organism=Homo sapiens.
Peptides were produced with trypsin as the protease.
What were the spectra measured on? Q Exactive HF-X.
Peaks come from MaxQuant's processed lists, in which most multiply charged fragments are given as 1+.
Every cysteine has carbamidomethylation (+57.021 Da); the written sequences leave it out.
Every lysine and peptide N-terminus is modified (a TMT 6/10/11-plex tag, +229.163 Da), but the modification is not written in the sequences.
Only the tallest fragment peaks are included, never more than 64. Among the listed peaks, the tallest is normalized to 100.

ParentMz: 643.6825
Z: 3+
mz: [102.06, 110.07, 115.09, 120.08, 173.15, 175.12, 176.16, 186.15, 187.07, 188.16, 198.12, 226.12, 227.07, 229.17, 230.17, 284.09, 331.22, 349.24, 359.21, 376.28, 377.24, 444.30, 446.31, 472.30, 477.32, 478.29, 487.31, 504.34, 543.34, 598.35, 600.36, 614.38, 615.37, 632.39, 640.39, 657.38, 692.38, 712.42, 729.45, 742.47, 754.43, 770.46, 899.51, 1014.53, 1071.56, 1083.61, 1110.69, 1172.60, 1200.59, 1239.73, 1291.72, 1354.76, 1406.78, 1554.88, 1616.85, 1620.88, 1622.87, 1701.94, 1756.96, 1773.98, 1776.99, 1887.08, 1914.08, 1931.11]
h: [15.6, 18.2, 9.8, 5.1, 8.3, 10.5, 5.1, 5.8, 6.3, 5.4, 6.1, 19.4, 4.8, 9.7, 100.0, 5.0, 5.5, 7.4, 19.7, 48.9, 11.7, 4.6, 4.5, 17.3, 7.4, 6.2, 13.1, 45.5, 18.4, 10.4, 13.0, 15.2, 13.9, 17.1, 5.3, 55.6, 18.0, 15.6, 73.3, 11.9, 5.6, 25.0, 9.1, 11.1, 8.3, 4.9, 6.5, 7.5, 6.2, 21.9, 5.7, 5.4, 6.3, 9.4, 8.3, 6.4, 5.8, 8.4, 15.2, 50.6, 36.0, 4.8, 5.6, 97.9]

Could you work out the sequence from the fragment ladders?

Precursor m/z 643.6825, charge 3+, neutral mass 1928.026 Da.

y-ion ladder, read starting at the C-terminus, from H2O plus a proton (19.018):
y1 376.28: +357.26 = K(+229.16)
y2 504.34: +128.06 = Q
y3 632.39: +128.05 = Q
y4 729.45: +97.06 = P
The gap from the last y ion to the whole peptide (MH+) is 1199.58, which corresponds to a gap, not read here

Series: b; read from: N-terminus; start: a proton (1.007):
b1 359.21: +358.20 = E with the terminal +229.16
b2 472.30: +113.09 = L/I
b3 543.34: +71.04 = A
b4 600.36: +57.02 = G
b5 657.38: +57.02 = G
b6 770.46: +113.08 = L/I
b7 899.51: +129.05 = E
b8 1014.53: +115.02 = D
b9 1071.56: +57.03 = G
b10 1200.59: +129.03 = E

The assignment is ELAGGLEDGEPQQK, and calculation gives its mass as 1928.026 Da. The masses do not tell L from I, so that choice is not read from the ladders.

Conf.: 99%
Assignments: 102.06 immonium E | 230.17 cleaved tag | 331.22 a1 | 359.21 b1 | 376.28 y1 | 444.30 a2 | 472.30 b2 | 487.31 y2-NH3 | 504.34 y2 | 543.34 b3 | 600.36 b4 | 614.38 y3-H2O | 615.37 y3-NH3 | 632.39 y3 | 657.38 b5 | 712.42 y4-NH3 | 729.45 y4 | 742.47 a6 | 770.46 b6 | 899.51 b7 | 1014.53 b8 | 1071.56 b9 | 1172.60 a10 | 1200.59 b10